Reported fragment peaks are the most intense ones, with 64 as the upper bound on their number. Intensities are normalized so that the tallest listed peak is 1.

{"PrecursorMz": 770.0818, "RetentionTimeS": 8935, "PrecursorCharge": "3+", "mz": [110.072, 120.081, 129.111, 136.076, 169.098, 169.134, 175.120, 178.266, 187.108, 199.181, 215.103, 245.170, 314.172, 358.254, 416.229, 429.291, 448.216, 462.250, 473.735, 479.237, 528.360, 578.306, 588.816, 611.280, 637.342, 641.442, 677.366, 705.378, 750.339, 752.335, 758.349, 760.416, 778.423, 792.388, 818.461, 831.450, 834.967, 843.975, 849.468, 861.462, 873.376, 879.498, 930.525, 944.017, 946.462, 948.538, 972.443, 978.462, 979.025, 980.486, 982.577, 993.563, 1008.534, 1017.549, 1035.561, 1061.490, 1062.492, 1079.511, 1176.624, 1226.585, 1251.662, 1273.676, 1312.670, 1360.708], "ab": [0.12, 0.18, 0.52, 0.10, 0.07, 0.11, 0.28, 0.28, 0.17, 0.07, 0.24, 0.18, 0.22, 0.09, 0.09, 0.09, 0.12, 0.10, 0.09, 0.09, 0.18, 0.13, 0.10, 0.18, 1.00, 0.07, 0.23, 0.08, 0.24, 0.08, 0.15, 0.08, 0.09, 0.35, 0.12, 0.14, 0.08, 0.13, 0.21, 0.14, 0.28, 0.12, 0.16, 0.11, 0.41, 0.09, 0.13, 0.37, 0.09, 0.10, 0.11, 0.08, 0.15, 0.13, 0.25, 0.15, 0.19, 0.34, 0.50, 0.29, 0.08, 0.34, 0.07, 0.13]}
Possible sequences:
#1 GGAHGVVVTAVSPPAFSQALGMVR (0.99)
Modified residues: none
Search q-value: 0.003
Source protein: alcohol dehydrogenase (adhA2, Q2K1F3)
Residues: 230-253
Measured neutral mass: 2307.224 Da
Peptide ends: one end was not made by the enzyme
Order not shown by the fragments: G1-V6, V8-T9, P14-A15, S17-L20, G21-V23
Fragment annotation:
- 175.12: y1
- 462.25: y4
- 861.46: y8
- 1008.53: y9
- 1176.62: y11
- 588.82: y11^2+
- 1273.68: y12
- 637.34: y12^2+
- 1360.71: y13
- 479.24: b6
- 578.31: b7
- 778.42: b9
- 849.47: b10
- 1035.56: b12
- 760.42: b9-H2O
- 831.45: b10-H2O
- 416.23: b10-H2O^2+
- 930.53: b11-H2O
- 1017.55: b12-H2O
- 169.10: internal-PA
- 187.11: internal-VS
- 110.07: immonium H
- 120.08: immonium F

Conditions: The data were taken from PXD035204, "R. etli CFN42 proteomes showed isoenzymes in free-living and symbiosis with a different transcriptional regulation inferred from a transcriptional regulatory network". Biological source: Rhizobium etli CFN 42. Experimental condition: strain: CFN42; material: free-living cells; setting: free-living culture; time: 6 h growth; medium: minimal medium with ammonium chloride and succinate. Protein cleavage by trypsin. The instrument was LTQ, and the fragmentation method was HCD.